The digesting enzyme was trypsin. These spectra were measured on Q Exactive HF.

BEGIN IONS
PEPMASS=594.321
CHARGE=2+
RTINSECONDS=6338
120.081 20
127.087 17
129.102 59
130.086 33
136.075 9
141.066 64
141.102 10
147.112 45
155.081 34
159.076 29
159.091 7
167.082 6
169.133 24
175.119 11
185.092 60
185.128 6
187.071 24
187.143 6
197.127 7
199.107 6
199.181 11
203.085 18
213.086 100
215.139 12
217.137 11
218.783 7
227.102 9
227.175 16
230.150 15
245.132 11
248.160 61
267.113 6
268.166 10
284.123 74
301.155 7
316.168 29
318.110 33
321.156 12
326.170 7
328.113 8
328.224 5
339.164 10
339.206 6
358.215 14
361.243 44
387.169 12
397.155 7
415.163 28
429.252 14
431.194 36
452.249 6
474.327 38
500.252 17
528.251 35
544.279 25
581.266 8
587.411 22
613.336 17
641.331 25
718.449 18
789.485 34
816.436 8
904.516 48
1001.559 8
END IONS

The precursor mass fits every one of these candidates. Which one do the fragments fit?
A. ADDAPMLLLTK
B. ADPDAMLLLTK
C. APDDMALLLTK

Answer: B
In terms of matched b and y ions, the counts are 8 for A, 11 for B and 8 for C.

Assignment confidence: very strong
Fragment matches: 147.112 is y1 | 248.160 is y2 | 361.243 is y3 | 474.327 is y4 | 587.411 is y5 | 718.449 is y6 | 789.485 is y7 | 904.516 is y8 | 1001.559 is y9 | 187.071 is b2 | 284.123 is b3 | 129.102 is y1-H2O | 130.086 is y1-NH3 | 230.150 is y2-H2O | 159.076 is a2 | 316.168 is internal-AML | 318.110 is internal-DAM | 328.113 is internal-DPD | 328.224 is internal-LLT | 358.215 is internal-MLL | 415.163 is internal-PDAM | 429.252 is internal-AMLL | 431.194 is internal-DAML | 528.251 is internal-PDAML | 641.331 is internal-PDAMLL